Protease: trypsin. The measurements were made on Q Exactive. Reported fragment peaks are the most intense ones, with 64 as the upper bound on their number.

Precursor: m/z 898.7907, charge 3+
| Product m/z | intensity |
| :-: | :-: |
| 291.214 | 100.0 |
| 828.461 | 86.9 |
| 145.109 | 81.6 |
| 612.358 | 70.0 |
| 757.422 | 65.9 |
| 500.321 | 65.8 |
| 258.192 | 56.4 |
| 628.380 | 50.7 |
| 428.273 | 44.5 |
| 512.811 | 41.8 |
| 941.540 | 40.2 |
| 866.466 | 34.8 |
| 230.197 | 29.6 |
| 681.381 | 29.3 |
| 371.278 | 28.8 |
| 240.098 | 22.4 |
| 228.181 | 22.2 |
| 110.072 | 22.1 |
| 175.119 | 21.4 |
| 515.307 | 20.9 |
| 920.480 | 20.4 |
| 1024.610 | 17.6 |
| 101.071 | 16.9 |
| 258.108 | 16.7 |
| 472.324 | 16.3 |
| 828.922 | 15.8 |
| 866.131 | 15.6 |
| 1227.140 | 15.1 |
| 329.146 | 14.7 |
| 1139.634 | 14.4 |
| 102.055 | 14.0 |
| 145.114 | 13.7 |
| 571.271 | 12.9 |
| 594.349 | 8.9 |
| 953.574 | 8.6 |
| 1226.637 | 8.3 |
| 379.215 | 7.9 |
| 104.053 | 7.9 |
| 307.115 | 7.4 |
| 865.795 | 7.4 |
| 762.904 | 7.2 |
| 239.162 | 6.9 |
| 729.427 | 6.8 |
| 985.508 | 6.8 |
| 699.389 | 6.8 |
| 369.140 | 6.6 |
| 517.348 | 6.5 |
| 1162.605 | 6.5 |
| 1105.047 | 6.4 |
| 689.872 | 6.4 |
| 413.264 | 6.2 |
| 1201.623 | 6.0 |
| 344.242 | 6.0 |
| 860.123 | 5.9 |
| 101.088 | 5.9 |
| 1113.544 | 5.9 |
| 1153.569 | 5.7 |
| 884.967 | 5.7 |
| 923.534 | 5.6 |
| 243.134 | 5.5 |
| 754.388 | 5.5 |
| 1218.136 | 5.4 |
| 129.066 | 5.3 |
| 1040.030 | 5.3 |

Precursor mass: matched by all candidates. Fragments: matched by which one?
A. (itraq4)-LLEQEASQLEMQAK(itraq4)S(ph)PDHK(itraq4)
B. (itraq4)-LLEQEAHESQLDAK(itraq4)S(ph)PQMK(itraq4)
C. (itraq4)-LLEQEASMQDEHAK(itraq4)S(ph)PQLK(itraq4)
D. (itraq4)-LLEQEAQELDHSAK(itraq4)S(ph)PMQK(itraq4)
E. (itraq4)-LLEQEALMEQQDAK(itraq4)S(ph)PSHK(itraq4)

(itraq4)-LLEQEALMEQQDAK(itraq4)S(ph)PSHK(itraq4) (E).

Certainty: near certain, 99%
Matched peaks:
101.07 → Imm-Q
102.06 → Imm-E
104.05 → Imm-M
110.07 → Imm-H
145.11 → tag ion
230.20 → a1
240.10 → internal-EQ-H2O
243.13 → internal-LE
258.11 → internal-EQ
258.19 → b1
291.21 → y1
329.15 → internal-QEA
344.24 → internal-AK(itraq4)
371.28 → b2
428.27 → y2
472.32 → a3
500.32 → b3
512.81 → y7-H3PO4²⁺
515.31 → y3
594.35 → y4-H2O
612.36 → y4
628.38 → b4
681.38 → y5-H3PO4
729.43 → a5
757.42 → b5
762.90 → y11-H3PO4²⁺
828.46 → b6
866.13 → p-H3PO4³⁺
866.47 → p-H3PO4³⁺ isotope
884.97 → y13-H3PO4²⁺
920.48 → y14-H3PO4²⁺
923.53 → b7-H2O
941.54 → b7
953.57 → y6-H3PO4
1024.61 → y7-H3PO4
1113.54 → y17-H3PO4²⁺
1139.63 → y8-H3PO4
1201.62 → b9